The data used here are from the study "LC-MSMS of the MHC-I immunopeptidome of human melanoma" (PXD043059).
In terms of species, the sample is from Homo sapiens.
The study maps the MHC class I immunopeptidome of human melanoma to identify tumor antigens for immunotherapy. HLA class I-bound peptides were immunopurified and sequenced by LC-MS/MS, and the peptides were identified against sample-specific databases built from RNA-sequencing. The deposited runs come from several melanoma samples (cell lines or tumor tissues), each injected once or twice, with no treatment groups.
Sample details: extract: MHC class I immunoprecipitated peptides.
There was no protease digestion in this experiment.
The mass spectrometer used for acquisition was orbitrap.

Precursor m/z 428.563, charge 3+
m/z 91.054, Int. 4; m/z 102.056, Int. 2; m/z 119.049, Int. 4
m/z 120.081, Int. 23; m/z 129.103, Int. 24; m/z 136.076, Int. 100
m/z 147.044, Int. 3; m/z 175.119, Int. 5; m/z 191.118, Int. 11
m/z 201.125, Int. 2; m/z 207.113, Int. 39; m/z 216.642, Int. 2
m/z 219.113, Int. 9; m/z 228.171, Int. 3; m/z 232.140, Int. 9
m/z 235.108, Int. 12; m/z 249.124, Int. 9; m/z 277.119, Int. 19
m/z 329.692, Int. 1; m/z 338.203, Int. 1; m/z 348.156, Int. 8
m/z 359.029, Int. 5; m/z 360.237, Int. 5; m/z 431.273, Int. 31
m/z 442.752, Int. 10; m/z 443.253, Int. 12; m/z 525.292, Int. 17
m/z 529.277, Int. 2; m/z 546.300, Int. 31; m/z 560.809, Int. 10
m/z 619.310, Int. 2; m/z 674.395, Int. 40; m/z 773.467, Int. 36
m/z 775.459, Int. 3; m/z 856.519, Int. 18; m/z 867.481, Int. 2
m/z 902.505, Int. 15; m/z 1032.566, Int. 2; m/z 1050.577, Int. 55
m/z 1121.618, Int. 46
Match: YAFEVKDAKGR (confidence 0.99)
Mods: none | Bond coverage: 10 of 10 | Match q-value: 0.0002 | From protein: Probable glutathione peroxidase 8 (GPX8, Q8TED1) | Taxon: Homo sapiens | Residues whose order the peaks leave open: none
Labelled peaks:
mz,ion
136.076,imm Y
674.395,y6
207.113,a2
773.467,y7
431.273,y4
546.300,y5
120.081,imm F
277.119,internal FE
525.292,y9²⁺
902.505,y8
235.108,b2
191.118,internal AF-CO
560.809,y10²⁺
442.752,y8-H2O²⁺
249.124,internal FE-CO
232.140,y2
219.113,internal AF
348.156,internal AFE
360.237,y3
175.119,y1
228.171,internal VK
102.056,imm E
529.277,y5-NH3